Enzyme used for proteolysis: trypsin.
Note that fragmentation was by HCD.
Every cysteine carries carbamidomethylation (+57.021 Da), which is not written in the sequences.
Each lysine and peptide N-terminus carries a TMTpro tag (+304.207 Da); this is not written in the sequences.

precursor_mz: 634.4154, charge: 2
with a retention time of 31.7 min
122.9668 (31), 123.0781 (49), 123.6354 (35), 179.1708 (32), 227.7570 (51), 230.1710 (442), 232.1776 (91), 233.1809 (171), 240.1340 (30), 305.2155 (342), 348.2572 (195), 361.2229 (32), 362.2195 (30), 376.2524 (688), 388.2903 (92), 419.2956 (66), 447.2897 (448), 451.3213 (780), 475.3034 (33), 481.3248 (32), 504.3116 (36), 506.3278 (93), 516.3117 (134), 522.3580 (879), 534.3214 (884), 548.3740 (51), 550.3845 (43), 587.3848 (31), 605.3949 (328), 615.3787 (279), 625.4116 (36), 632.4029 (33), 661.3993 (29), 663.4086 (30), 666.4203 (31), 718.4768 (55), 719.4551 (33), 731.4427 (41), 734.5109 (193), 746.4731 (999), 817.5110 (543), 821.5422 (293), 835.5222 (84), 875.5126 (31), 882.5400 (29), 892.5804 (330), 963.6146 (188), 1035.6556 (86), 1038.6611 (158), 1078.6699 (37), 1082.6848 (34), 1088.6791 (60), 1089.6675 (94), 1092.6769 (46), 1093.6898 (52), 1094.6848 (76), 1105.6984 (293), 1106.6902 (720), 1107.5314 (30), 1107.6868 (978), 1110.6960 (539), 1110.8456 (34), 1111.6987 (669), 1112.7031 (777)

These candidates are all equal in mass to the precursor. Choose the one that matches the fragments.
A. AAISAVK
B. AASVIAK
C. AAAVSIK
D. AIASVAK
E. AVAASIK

(B)

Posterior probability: 90%
Fragment matches: 451.3213 -> y1; 522.3580 -> y2; 734.5109 -> y4; 821.5422 -> y5; 892.5804 -> y6; 376.2524 -> b1; 447.2897 -> b2; 534.3214 -> b3; 746.4731 -> b5; 817.5110 -> b6; 516.3117 -> b3-H2O; 615.3787 -> b4-H2O; 348.2572 -> a1; 419.2956 -> a2; 506.3278 -> a3; 718.4768 -> a5; 625.4116 -> precursor-H2O²⁺; 305.2155 -> cleaved tag